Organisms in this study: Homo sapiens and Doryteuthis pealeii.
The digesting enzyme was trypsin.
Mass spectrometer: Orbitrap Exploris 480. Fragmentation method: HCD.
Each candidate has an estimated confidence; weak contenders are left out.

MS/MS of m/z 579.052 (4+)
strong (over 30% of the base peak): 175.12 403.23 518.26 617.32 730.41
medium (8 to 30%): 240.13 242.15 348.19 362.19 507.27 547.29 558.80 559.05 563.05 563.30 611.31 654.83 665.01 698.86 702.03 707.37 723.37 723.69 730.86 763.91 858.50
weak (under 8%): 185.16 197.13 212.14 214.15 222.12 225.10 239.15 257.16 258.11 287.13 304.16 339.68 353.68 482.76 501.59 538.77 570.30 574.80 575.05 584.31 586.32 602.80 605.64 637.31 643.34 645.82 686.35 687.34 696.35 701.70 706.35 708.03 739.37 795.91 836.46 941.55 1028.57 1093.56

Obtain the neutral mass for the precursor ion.
2312.179 Da, obtained as 4 × (m/z − 1.00728).

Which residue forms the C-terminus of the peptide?
Arginine [R].

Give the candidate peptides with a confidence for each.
{"KQLESHLQEQSM[+15.9949]KLVDVER": "99%"}

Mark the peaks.
y1 175.12
y2 304.16
y3 403.23
y4 518.26
y5 617.32
y6 730.41
y7 858.50
y12++ 739.37
y13++ 795.91
y15+++ 605.64
y17+++ 686.35
b2 257.16
b5 586.32
b6 723.37
b6++ 362.19
b7 836.46
b8++ 482.76
b9 1093.56
b9++ 547.29
b10++ 611.31
b11++ 654.83
y2-NH3 287.13
y9-CH4SO 1028.57
y12-CH4SO++ 707.37
y12-NH3++ 730.86
y13-CH4SO++ 763.91
b2-H2O 239.15
b2-NH3 240.13
b6-NH3 706.35
b6-NH3++ 353.68
b9-NH3++ 538.77
b10-NH3++ 602.80
b11-H2O++ 645.82
parent-CH4SO++++ 563.05
parent-NH3++++ 574.80
internal QL-CO 214.15
internal SH 225.10
internal QL 242.15
internal QE 258.11
parent-CH4SO++++ iso1 563.30
parent-NH3++++ iso1 575.05

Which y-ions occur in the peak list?
y1, y2, y3, y4, y5, y6, y7, y12, y13, y15 and y17.

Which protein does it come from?
Non-muscle myosin II heavy chain (Q8SWQ7, Doryteuthis pealeii), residues 1256 to 1274.

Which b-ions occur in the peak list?
b2, b5, b6, b7, b8, b9, b10 and b11.